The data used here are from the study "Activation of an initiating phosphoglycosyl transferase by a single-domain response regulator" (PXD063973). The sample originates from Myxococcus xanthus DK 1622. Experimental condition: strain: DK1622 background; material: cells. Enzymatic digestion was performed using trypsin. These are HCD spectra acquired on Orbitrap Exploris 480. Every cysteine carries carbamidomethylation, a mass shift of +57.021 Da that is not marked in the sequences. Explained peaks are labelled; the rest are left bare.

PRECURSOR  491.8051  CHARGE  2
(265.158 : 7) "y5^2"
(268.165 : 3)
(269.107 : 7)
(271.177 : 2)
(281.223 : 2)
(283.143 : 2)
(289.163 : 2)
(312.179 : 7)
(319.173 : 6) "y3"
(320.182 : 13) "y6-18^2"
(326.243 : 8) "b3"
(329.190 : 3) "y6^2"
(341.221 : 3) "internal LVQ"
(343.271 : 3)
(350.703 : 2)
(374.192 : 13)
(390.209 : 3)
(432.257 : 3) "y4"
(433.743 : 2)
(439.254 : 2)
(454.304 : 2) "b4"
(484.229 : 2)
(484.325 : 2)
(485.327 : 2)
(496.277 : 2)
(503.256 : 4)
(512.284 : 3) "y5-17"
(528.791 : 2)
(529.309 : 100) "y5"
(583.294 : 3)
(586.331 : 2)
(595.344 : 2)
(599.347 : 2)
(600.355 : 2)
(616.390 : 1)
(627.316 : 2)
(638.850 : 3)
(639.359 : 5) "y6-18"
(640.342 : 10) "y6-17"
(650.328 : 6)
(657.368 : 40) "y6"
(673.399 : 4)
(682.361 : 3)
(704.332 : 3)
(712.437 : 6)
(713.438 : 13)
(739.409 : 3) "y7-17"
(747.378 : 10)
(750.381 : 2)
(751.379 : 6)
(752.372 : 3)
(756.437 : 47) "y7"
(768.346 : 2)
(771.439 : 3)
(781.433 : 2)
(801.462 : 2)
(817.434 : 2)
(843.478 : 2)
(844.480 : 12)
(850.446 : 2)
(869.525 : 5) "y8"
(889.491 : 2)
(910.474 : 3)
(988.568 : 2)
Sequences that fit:
1) LLVQPLSGR	99%
PTMs: none
Calculated monoisotopic mass: 981.5971 Da
Matched intensity: 60%
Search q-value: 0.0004
Protein match: Zinc-finger domain-containing protein (MXAN_1511, Q1DC60)
Species: Myxococcus xanthus
Measured neutral mass: 981.596 Da
Stretches of unproven order: S7-R9
Probably mixed in: AQPLGVEVVVGDHR (3+), giving y2 = 312.179 | y4 = 484.229 | y5 = 583.294 | y6 = 682.361 | y7 = 781.433 | y8 = 910.474